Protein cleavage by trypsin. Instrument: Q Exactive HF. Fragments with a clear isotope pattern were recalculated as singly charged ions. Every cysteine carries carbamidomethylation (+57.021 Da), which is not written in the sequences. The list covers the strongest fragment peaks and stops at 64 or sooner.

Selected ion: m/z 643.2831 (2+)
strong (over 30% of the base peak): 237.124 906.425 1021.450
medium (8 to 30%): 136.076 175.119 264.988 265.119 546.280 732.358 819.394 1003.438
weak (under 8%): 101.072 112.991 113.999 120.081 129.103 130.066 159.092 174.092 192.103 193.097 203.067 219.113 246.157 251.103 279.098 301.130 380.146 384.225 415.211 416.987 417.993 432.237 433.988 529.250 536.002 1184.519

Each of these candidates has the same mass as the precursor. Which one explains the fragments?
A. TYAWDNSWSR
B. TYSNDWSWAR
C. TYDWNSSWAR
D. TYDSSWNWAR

D
b and y ions with a match: 4 for A, 6 for B, 8 for C and 11 for D.

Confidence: 99%
Fragment annotation:
175.119: y1 +R
246.157: y2 +A
432.237: y3 +W
546.280: y4 +N
732.358: y5 +W
819.394: y6 +S
906.425: y7 +S
1021.450: y8 +D
1184.519: y9 +Y
265.119: b2 +TY
380.146: b3 +D
415.211: y3-NH3
529.250: y4-NH3
1003.438: y8-H2O
237.124: a2
203.067: int. DS
251.103: int. YD-CO
279.098: int. YD
301.130: int. WN
136.076: immonium Y
159.092: immonium W